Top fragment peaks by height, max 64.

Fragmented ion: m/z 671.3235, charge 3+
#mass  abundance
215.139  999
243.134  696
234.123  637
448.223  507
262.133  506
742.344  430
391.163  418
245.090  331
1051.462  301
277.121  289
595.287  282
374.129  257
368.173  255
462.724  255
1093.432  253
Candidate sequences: {"LENFELSQAHTFFWDK": 0.90}
PTMs: none | Molecular formula: C95H130N22O27 | Explained intensity: 52% | Bonds covered: 4 of 15 | Source protein: Aminopeptidase (pepC, A0A0H2ZR44) | Protein positions: 88-103 | Species: Streptococcus pneumoniae | Measured neutral mass: 2010.949 Da
Assignments:
- 215.14: a2
- 243.13: b2
- 391.16: ENF internal
- 448.22: y3
- 595.29: y4
- 742.34: y5

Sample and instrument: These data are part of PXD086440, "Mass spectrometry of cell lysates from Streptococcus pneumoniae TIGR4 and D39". Species in the dataset: Streptococcus pneumoniae TIGR4 and Streptococcus pneumoniae D39. Sample details: strain: TIGR4; genotype: wild type; material: cell lysate; extract: size-exclusion fractions 4-5, >10 kDa, SDS-PAGE band. Proteolysis: trypsin. These spectra were measured on Q Exactive HF.